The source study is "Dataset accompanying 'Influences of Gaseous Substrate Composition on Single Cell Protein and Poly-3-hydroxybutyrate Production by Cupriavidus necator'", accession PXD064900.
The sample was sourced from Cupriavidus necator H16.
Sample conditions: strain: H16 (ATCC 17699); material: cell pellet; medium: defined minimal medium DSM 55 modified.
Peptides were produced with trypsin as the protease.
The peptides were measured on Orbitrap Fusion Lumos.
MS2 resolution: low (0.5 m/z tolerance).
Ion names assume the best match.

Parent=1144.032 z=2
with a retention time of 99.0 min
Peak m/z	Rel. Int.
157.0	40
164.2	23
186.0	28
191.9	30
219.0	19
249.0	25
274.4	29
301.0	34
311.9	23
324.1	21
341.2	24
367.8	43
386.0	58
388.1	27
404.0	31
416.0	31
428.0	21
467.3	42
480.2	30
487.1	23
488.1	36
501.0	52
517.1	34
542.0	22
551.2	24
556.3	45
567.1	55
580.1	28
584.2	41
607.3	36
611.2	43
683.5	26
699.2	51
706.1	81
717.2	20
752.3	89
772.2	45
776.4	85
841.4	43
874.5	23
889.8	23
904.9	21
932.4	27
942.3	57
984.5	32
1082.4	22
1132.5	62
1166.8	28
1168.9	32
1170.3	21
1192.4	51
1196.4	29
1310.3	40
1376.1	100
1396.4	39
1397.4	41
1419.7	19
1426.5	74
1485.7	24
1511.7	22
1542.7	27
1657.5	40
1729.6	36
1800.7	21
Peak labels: 157.0: y1-H2O | 488.1: b5 | 551.2: y4-NH3 | 699.2: b8-H2O or y13²⁺ | 717.2: b8 | 752.3: y6 | 1082.4: y10 | 1196.4: y11 | 1396.4: y13 | 1397.4: y13 13C | 1657.5: y16 | 1800.7: b20-H2O
Likeliest peptide: DGTITAASSSSINDGASALVM(+15.99)M(+15.99)R
Confidence: 0.90
Modifications: oxidation on M21 and oxidation on M22 | Explained intensity: 19% | Protein match: Acetyl-CoA C-acyltransferase (H16_A0170, Q0KF99) | Position in protein: 238-260 | Measured neutral mass: 2286.049 Da | Residues the ladder does not order: D1-T5, S11-I12, D14-S17, A18-R23